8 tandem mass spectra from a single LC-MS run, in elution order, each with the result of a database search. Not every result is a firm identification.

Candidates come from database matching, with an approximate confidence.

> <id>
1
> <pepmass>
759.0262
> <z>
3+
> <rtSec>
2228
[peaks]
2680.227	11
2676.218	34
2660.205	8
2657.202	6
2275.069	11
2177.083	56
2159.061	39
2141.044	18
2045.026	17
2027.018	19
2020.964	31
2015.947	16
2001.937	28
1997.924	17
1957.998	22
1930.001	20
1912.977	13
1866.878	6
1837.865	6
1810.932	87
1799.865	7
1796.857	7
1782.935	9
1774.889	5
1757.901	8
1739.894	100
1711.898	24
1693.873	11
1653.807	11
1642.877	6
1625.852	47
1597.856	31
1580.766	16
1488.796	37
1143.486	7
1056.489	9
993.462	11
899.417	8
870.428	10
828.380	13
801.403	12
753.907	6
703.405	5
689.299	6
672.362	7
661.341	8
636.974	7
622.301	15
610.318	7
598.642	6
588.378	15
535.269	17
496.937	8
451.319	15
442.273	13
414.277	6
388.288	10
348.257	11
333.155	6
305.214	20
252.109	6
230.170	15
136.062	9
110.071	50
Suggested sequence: [+304.2071]-HTEES[+79.9663]GEK[+304.2071]HNAFSN
Probability correct: 80%
Not ruled out: [+304.2071]-HTEESGEK[+304.2071]HNAFS[+79.9663]N, probability 15%
These differ only in where the modification sits.
Labelled peaks for the first candidate: imm(H) = 110.071 | tag ion = 305.214 | int(NAF) = 333.155 | a(1) = 414.277 | b(1) = 442.273 | b(3) = 672.362 | y(6) = 689.299 | b(4) = 801.403 | b(5)-H3PO4 = 870.428 | b(7)-H3PO4 = 1056.489 | b(8)-H3PO4 = 1488.796 | b(9)-H3PO4 = 1625.852 | b(10)-H3PO4 = 1739.894 | b(11)-H3PO4 = 1810.932 | b(10) = 1837.865 | b(12)-H3PO4 = 1957.998 | b(13)-H3PO4 = 2045.026 | p = 2275.069

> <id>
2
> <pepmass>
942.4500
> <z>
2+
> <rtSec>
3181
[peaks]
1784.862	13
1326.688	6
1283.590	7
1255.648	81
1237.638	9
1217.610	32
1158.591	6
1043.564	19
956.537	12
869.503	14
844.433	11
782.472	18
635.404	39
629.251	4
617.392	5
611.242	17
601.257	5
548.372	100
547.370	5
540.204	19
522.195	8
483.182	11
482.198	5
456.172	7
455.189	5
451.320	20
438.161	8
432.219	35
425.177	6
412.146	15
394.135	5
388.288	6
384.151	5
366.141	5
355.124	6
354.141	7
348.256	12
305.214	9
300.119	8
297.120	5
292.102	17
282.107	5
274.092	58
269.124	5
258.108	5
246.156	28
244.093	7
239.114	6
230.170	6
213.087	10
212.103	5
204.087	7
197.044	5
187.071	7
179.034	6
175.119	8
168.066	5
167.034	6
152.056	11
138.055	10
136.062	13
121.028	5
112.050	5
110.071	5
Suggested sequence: EGEGGAGAPDSSSFSPK[+304.2071]
Probability correct: 99%
Monoisotopic mass: 1882.8869 Da
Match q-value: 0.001
Labelled peaks: b(2) = 187.071 | int(PD) = 213.087 | int(GEG) = 244.093 | int(PDS-H2O) = 282.107 | int(PDS) = 300.119 | tag ion = 305.214 | b(4)-H2O = 355.124 | b(5)-H2O = 412.146 | y(1) = 451.320 | b(6)-H2O = 483.182 | b(7)-H2O = 540.204 | y(2) = 548.372 | a(8) = 601.257 | b(8)-H2O = 611.242 | y(3)-H2O = 617.392 | b(8) = 629.251 | y(3) = 635.404 | y(4) = 782.472 | y(5) = 869.503 | y(6) = 956.537 | y(7) = 1043.564 | y(8) = 1158.591 | y(9)-H2O = 1237.638 | y(9) = 1255.648 | y(10) = 1326.688

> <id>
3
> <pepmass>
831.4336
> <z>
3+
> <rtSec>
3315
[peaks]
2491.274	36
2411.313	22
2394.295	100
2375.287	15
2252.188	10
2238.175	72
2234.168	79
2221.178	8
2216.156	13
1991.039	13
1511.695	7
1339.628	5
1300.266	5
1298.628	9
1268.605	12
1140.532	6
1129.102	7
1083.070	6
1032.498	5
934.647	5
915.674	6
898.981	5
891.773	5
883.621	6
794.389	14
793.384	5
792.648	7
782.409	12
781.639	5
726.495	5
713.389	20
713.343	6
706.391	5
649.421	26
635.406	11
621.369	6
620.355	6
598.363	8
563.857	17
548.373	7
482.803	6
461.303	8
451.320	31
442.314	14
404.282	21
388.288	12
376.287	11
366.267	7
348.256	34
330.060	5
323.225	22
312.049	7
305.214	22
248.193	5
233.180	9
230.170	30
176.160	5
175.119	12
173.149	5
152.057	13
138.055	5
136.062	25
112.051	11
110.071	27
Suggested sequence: [+304.2071]-VGHDS[+79.9663]ELEN[+0.9840]QDK[+304.2071]K[+304.2071]
Probability correct: 90%
Monoisotopic mass: 2491.2777 Da
Labelled peaks: imm(H) = 110.071 | tag ion = 305.214 | a(1) = 376.287 | b(1) = 404.282 | y(2)++ = 442.314 | y(1) = 451.320 | b(2) = 461.303 | y(4)++ = 563.857 | b(3) = 598.363 | y(5)++ = 621.369 | b(4) = 713.389 | b(5)-H3PO4 = 782.409 | y(2) = 883.621 | y(10)-H3PO4++ = 898.981 | b(9)-H3PO4 = 1268.605 | b(11)-H3PO4 = 1511.695 | y(12)-H3PO4 = 1991.039

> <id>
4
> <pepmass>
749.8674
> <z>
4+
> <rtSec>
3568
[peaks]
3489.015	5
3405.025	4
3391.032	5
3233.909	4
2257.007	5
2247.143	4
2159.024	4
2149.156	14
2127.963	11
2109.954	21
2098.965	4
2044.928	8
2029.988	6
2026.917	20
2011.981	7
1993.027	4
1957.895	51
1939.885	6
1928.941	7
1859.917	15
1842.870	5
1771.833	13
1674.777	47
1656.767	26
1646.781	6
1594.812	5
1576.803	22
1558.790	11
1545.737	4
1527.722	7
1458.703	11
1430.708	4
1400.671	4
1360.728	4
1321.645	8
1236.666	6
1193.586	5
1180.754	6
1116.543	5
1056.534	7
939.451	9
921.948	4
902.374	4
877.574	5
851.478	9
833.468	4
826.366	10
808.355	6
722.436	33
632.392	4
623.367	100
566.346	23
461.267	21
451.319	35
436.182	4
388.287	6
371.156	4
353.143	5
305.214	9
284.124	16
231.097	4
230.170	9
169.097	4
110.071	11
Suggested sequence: [+304.2071]-SS[+79.9663]PSTIVHGAHSEPADSTEVGDK[+304.2071]
Probability correct: 85%
Not ruled out: [+304.2071]-SSPS[+79.9663]TIVHGAHSEPADSTEVGDK[+304.2071], probability 5%
These differ only in where the modification sits.
Monoisotopic mass: 2995.4421 Da
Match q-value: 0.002
Labelled peaks for the first candidate: imm(H) = 110.071 | int(PA) = 169.097 | int(TE) = 231.097 | int(PAD) = 284.124 | tag ion = 305.214 | int(PADS) = 371.156 | y(1) = 451.319 | b(2)-H3PO4 = 461.267 | y(2) = 566.346 | y(3) = 623.367 | y(4) = 722.436 | b(5)-H2O = 826.366 | y(5)-H2O = 833.468 | y(5) = 851.478 | b(6)-H2O = 939.451 | b(7) = 1056.534 | b(8) = 1193.586 | b(10) = 1321.645 | b(11)-H3PO4 = 1360.728 | a(11) = 1430.708 | b(11) = 1458.703 | b(12)-H2O = 1527.722 | b(12) = 1545.737 | b(13)-H3PO4 = 1576.803 | a(13) = 1646.781 | b(13)-H2O = 1656.767 | b(13) = 1674.777 | b(14) = 1771.833 | b(15) = 1842.870 | b(16)-H3PO4 = 1859.917 | b(16)-H2O = 1939.885 | b(16) = 1957.895 | b(17)-H2O = 2026.917 | b(17) = 2044.928 | b(18)-H2O = 2127.963 | b(19)-H2O = 2257.007

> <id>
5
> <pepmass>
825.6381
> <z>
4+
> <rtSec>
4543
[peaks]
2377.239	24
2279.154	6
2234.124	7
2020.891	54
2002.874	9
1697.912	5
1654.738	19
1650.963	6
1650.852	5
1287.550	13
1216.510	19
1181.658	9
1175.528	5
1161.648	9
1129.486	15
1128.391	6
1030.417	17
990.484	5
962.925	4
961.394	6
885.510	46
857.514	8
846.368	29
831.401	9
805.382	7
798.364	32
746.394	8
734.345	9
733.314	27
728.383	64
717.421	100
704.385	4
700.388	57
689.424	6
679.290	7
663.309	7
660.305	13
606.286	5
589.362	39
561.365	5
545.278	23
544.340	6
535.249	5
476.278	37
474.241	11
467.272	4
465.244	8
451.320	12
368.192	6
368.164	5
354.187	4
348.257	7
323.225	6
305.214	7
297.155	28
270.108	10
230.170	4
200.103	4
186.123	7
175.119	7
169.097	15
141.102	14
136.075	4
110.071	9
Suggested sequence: [+304.2071]-GNLQPAPAQPPGDPAAQAS[+79.9663]VSN[+0.9840]GEDAGGGAGR
Probability correct: 90%
Monoisotopic mass: 3298.5176 Da
Labelled peaks: int(PA-CO) = 141.102 | int(PA) = 169.097 | y(1) = 175.119 | int(AQ) = 200.103 | int(PGD) = 270.108 | int(QPA) = 297.155 | tag ion = 305.214 | int(APAQ) = 368.192 | int(PAPAQ) = 465.244 | y(6) = 474.241 | b(2) = 476.278 | int(PPGDPA) = 535.249 | y(7) = 545.278 | a(3) = 561.365 | b(3) = 589.362 | y(8) = 660.305 | a(4) = 689.424 | b(4)-NH3 = 700.388 | b(4) = 717.421 | y(10) = 846.368 | a(6) = 857.514 | b(6) = 885.510 | y(11) = 961.394 | y(12)-H2O = 1030.417 | y(13)-H2O = 1129.486 | b(9) = 1181.658 | y(14)-H3PO4 = 1216.510 | y(15)-H3PO4 = 1287.550 | y(19)-H3PO4 = 1654.738 | y(23)-H3PO4 = 2020.891

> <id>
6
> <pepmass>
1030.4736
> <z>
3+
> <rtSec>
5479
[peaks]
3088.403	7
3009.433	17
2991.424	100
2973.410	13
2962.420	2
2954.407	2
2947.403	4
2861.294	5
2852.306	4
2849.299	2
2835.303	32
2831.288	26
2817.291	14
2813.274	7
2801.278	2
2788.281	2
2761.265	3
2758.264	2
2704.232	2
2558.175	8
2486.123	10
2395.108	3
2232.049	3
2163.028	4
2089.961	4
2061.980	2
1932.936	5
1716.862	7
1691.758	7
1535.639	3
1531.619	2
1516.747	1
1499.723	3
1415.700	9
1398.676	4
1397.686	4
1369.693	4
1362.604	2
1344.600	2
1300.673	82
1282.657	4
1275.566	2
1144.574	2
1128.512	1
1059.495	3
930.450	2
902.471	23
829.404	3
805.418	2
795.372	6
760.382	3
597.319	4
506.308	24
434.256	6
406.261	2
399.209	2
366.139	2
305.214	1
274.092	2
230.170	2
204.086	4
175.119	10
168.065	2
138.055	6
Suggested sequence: [+304.2071]-EYYSTESES[+79.9663]LTN[+0.9840]GGQRPPSDAFLR
Probability correct: 90%
Monoisotopic mass: 3088.3987 Da
Labelled peaks: y(1) = 175.119 | tag ion = 305.214 | int(GGQR) = 399.209 | a(1) = 406.261 | b(1) = 434.256 | y(4) = 506.308 | b(2) = 597.319 | b(3) = 760.382 | y(7) = 805.418 | b(4)-H2O = 829.404 | y(8) = 902.471 | b(5)-H2O = 930.450 | b(6)-H2O = 1059.495 | b(8)-H2O = 1275.566 | y(12)-H2O = 1282.657 | y(12) = 1300.673 | b(9)-H3PO4 = 1362.604 | y(13)-H2O = 1397.686 | y(13)-NH3 = 1398.676 | y(13) = 1415.700 | y(14)-NH3 = 1499.723 | y(14) = 1516.747 | b(12)-H3PO4 = 1691.758 | b(16)-H3PO4 = 2089.961 | y(21)-H3PO4 = 2232.049 | y(22)-H3PO4 = 2395.108 | b(20)-H3PO4 = 2486.123 | y(23)-H3PO4 = 2558.175 | b(22)-H3PO4 = 2704.232 | b(23)-H3PO4 = 2817.291

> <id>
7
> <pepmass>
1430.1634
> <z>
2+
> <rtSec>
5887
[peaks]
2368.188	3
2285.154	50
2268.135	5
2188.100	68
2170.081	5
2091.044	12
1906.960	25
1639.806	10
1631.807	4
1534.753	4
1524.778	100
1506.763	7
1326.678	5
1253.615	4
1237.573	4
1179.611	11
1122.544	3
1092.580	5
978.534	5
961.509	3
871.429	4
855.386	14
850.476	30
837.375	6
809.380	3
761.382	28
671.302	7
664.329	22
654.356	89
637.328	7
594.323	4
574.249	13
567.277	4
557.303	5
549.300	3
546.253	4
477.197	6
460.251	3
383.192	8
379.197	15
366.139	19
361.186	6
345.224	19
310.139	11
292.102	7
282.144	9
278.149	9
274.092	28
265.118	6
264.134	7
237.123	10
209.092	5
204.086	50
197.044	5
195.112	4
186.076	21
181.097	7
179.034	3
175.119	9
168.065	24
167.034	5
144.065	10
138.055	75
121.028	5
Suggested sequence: [+304.2071]-DMFNHEENRRGHC[+57.0215]QDAPDAVR as its M+1 isotope
Probability correct: 90%
Monoisotopic mass: 2857.3057 Da
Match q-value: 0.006
Labelled peaks: y(1) = 175.119 | y(3) = 345.224 | y(4) = 460.251 | y(5) = 557.303 | y(8) = 871.429

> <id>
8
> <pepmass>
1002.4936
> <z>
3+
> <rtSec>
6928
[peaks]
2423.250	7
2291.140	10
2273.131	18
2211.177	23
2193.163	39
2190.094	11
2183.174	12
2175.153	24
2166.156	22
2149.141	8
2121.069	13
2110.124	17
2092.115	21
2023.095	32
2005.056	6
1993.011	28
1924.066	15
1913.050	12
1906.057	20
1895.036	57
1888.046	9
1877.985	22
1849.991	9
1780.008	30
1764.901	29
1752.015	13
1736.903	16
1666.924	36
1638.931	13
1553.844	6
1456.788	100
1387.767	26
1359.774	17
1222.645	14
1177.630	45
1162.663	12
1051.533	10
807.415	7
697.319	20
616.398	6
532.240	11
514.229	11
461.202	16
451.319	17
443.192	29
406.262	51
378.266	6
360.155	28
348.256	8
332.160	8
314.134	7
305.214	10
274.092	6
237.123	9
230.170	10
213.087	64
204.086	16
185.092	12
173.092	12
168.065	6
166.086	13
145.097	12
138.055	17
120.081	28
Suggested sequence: [+304.2071]-TPLGTC[+57.0215]SRPIS[+79.9663]PLLDQSTPDFTAF
Probability correct: 99%
Monoisotopic mass: 3004.4578 Da
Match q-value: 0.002
Labelled peaks: imm(F) = 120.081 | int(TA-CO) = 145.097 | y(1) = 166.086 | int(TA) = 173.092 | int(PD-CO) = 185.092 | int(PD) = 213.087 | y(2) = 237.123 | tag ion = 305.214 | int(TPD) = 314.134 | int(PDF) = 360.155 | a(1) = 378.266 | b(1) = 406.262 | int(TPDF) = 461.202 | int(PDFTA) = 532.240 | b(3) = 616.398 | y(6) = 697.319 | b(8) = 1177.630 | a(10) = 1359.774 | b(10) = 1387.767 | b(11)-H3PO4 = 1456.788 | b(12)-H3PO4 = 1553.844 | b(13)-H3PO4 = 1666.924 | a(13) = 1736.903 | b(13) = 1764.901 | b(14)-H3PO4 = 1780.008 | a(14) = 1849.991 | b(14) = 1877.985 | b(15)-H3PO4 = 1895.036 | b(15) = 1993.011 | b(16)-H3PO4 = 2023.095 | b(17)-H3PO4 = 2110.124 | b(16) = 2121.069 | b(17)-H2O = 2190.094 | b(18)-H3PO4 = 2211.177 | b(18)-H2O = 2291.140 | b(20)-H3PO4 = 2423.250

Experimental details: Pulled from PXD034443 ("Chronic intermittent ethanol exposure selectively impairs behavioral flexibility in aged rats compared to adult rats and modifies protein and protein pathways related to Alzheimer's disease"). Taxon: Rattus norvegicus. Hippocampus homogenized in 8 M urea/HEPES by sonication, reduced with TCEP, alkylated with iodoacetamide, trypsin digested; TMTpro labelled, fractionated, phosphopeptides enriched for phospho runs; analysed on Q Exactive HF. Sample details: material: hippocampus; time: aged (70 weeks old at start); extract: phosphopeptide enrichment; tmt mix: ethanol gavage and water gavage rats; fraction: 4. For digestion, trypsin was used. MS instrument: Q Exactive HF.